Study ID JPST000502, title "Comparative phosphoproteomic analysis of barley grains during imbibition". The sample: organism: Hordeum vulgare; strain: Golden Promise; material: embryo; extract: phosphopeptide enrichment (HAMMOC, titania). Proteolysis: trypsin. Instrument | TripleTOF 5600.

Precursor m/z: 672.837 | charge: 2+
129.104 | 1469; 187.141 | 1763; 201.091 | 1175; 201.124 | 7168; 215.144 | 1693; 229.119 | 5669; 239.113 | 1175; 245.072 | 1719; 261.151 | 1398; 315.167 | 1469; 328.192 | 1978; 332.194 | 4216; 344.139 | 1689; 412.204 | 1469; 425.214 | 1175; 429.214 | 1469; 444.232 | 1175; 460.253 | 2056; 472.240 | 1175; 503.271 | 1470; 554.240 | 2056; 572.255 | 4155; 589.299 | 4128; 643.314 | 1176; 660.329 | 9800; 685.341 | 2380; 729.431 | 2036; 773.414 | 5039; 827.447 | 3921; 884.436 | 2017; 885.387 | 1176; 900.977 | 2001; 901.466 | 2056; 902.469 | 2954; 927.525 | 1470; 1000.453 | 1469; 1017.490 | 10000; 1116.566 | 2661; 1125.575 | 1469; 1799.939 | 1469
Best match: DLVDEIAEQQGK
Conf.: high, 99%
Chemical formula: C56H93N15O23
Residues the ladder does not order: D1-L2, Q10-K12
Explained peaks: 332.194 = y3 | 460.253 = y4 | 589.299 = y5 | 660.329 = y6 | 773.414 = y7 | 902.469 = y8 | 1017.490 = y9 | 1116.566 = y10 | 229.119 = b2 | 328.192 = b3 | 572.255 = b5 | 685.341 = b6 | 129.104 = y1-H2O | 315.167 = y3-NH3 | 643.314 = y6-NH3 | 884.436 = y8-H2O | 1000.453 = y9-NH3 | 554.240 = b5-H2O | 201.124 = a2